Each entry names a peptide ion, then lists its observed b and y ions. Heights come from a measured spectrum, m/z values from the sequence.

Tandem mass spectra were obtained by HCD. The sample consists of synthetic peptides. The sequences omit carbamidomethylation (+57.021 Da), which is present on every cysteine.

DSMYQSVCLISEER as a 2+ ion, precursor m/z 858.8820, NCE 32
1092.535;100 <y9>
906.435;97 <y7>
520.236;62 <y4>
1220.594;52 <y10>
746.404;44 <y6>
633.320;42 <y5>
1005.503;40 <y8>
1383.657;29 <y11>
334.107;26 <b3>
175.119;25 <y1>
304.162;22 <y2>
203.066;13 <b2>
497.170;10 <b4>
433.204;6 <y3>

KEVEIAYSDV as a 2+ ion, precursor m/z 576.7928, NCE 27
670.377;100 <b6>
1035.499;85 <b9>
233.113;70 <y2>
833.440;68 <b7>
599.340;61 <b5>
118.086;49 <y1>
320.145;41 <y3>
920.472;41 <b8>
483.209;19 <y4>
486.256;17 <b4>
554.246;14 <y5>
357.213;11 <b3>
518.253;10 <b9++>
460.740;6 <b8++>
258.145;5 <b2>
335.692;5 <b6++>
417.224;4 <b7++>
667.330;4 <y6>

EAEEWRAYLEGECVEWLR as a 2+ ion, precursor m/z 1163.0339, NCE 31
933.951;100 <y14++>
175.119;72 <y1>
1048.488;69 <y8>
474.282;56 <y3>
1277.580;35 <b10>
1098.513;28 <y17++>
801.353;26 <b6>
998.473;26 <y15++>
862.424;24 <y6>
1177.531;16 <y9>
1290.615;15 <y10>
1524.715;15 <y12>
288.203;14 <y2>
1453.678;14 <y11>
1148.537;13 <b9>
459.172;10 <b4>
330.130;8 <b3>
702.393;6 <y5>
603.325;5 <y4>
201.087;4 <b2>
872.390;4 <b7>
1019.436;4 <b16++>
1463.644;4 <b12>

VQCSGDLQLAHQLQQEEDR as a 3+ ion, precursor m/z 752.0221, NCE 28
1013.966;100 <y17++>
933.951;35 <y16++>
228.134;32 <b2>
804.410;14 <y13++>
890.435;14 <y15++>
388.165;7 <b3>
1182.550;7 <y9>
1045.491;6 <y8>
591.779;5 <y9++>
917.432;5 <y7>
175.119;4 <y1>
683.839;4 <y11++>
747.868;4 <y12++>
1253.587;4 <y10>
861.924;3 <y14++>
290.146;2 <y2>
548.231;2 <y4>
627.297;2 <y10++>
1077.995;2 <y18++>
1366.671;2 <y11>
419.188;1 <y3>

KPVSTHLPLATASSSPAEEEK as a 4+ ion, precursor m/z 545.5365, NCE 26
702.330;100 <y6>
351.669;73 <y6++>
608.856;30 <b12++>
573.338;22 <b11++>
652.372;18 <b13++>
522.814;17 <b10++>
789.362;16 <y7>
605.278;14 <y5>
382.227;12 <b7++>
395.185;12 <y7++>
763.446;12 <b7>
876.395;11 <y8>
487.295;8 <b9++>
650.362;8 <b6>
325.685;7 <b6++>
695.888;7 <b14++>
534.241;6 <y4>
963.427;6 <y9>
739.404;5 <b15++>
276.155;4 <y2>
147.113;3 <y1>
435.250;3 <b13+++>
405.198;2 <y3>
406.240;2 <b12+++>
430.753;2 <b8++>
708.846;2 <y14++>
1044.620;2 <b10>
382.561;1 <b11+++>
603.778;1 <y12++>

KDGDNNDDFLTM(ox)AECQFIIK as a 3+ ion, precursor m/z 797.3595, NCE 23
1008.518;100 <y8>
628.804;93 <y10++>
808.439;93 <y6>
937.481;93 <y7>
147.113;87 <y1>
260.197;80 <y2>
1134.470;80 <b10>
1021.386;67 <b9>
1155.554;60 <y9>
578.280;53 <y9++>
618.262;47 <b11++>
1065.941;40 <b18++>
1256.601;40 <y10>
373.281;33 <y3>
691.780;33 <b12++>
1122.483;33 <b19++>
1235.517;33 <b11>
520.349;27 <y4>
874.317;27 <b8>
685.346;20 <y11++>
648.408;13 <y5>
504.763;7 <y8++>

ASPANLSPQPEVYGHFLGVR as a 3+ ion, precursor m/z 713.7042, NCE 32
1273.669;100 <y11>
637.338;92 <y11++>
749.894;63 <y13++>
793.410;52 <y14++>
948.505;42 <y8>
785.442;32 <y7>
591.361;15 <y5>
1047.573;15 <y9>
1498.780;15 <y13>
256.129;11 <b3>
728.420;11 <y6>
906.973;11 <y16++>
175.119;10 <y1>
331.209;10 <y3>
444.293;10 <y4>
524.290;8 <y9++>
327.166;7 <b4>
364.714;7 <y6++>
474.756;7 <y8++>
159.076;6 <b2>
554.293;6 <b6>
701.367;6 <y12++>
942.492;6 <y17++>
393.224;5 <y7++>
1176.616;5 <y10>
1401.727;5 <y12>
441.209;4 <b5>
849.952;4 <y15++>
588.812;2 <y10++>
641.325;2 <b7>
848.410;2 <b16++>
991.018;2 <y18++>
1585.812;2 <y14>

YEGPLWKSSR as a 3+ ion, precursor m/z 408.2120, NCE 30
663.357;100 <y5>
465.761;90 <y8++>
477.278;82 <y4>
349.183;55 <y3>
437.251;35 <y7++>
530.283;35 <y9++>
776.441;30 <y6>
175.119;18 <y1>
332.182;11 <y5++>
293.113;9 <b2>
262.151;7 <y2>
388.724;3 <y6++>
350.135;2 <b3>

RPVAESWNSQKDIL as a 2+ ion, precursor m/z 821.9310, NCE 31
699.842;100 <b12++>
756.384;31 <b13++>
1155.554;19 <b10>
940.464;10 <b8>
1027.496;9 <b9>
488.308;7 <y4>
826.421;7 <b7>
553.309;5 <b5>
640.341;4 <b6>
514.251;3 <b9++>
642.328;3 <b11++>
353.230;2 <b3>
424.267;2 <b4>
470.735;2 <b8++>
1283.649;2 <b11>
413.714;1 <b7++>
703.398;1 <y6>
817.441;1 <y7>
1398.676;1 <b12>

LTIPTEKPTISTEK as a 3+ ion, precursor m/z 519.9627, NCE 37
775.420;100 <y7>
615.832;56 <y11++>
215.139;41 <b2>
464.235;27 <y4>
147.113;19 <y1>
567.306;18 <y10++>
903.515;17 <y8>
1032.557;16 <y9>
1133.605;15 <y10>
289.163;10 <y5++>
377.203;10 <y3>
577.319;9 <y5>
678.367;9 <y6>
276.155;8 <y2>
1230.658;8 <y11>
452.261;6 <y8++>
388.213;4 <y7++>
672.374;3 <y12++>
189.105;2 <y3++>
516.782;2 <y9++>